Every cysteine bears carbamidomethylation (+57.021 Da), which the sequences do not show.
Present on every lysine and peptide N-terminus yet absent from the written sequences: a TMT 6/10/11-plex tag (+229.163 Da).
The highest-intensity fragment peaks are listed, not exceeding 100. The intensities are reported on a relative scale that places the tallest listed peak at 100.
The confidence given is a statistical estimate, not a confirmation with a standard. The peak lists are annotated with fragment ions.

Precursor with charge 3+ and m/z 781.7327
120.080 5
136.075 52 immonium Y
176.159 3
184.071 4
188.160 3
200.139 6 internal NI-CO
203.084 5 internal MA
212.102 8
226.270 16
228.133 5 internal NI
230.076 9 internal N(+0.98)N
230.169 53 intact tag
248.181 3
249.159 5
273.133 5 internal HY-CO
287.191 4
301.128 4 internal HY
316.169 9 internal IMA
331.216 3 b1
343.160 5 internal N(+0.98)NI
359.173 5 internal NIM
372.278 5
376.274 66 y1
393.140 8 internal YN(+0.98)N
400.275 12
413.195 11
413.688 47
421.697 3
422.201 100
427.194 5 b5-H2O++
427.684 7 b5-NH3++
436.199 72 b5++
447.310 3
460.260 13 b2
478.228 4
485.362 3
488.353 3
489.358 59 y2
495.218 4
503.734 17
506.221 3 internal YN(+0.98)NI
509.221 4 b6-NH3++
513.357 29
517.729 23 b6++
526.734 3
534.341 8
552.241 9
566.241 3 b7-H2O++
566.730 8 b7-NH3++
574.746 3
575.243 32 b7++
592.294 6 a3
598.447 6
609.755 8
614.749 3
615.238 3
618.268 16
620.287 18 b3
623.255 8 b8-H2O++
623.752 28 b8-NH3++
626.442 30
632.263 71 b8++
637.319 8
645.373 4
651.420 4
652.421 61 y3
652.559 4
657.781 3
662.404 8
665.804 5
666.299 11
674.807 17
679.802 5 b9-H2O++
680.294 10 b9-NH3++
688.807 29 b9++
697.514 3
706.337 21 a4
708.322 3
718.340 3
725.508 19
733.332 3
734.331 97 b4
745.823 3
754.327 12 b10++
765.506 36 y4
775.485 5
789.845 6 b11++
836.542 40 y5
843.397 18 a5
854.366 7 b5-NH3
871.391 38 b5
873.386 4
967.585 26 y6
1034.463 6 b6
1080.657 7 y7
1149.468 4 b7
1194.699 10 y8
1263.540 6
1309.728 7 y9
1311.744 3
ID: TECNHYN(+0.98)NIMALYLK (confidence 98%)
Modifications: deamidation on N7
Elemental formula: C98[13C]8H165N23[15N]2O30S2
Calculated mass: 2342.1805 Da
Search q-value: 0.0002

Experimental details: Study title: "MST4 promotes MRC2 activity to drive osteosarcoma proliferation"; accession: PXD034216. The sample derives from Homo sapiens. The sample: strain: SaOS-2; material: osteosarcoma cells; tmt mix: MST4 overexpression and empty vector control, three replicates each. The peptides come from proteins digested with trypsin. Fragmentation by HCD; spectra measured on Orbitrap Fusion.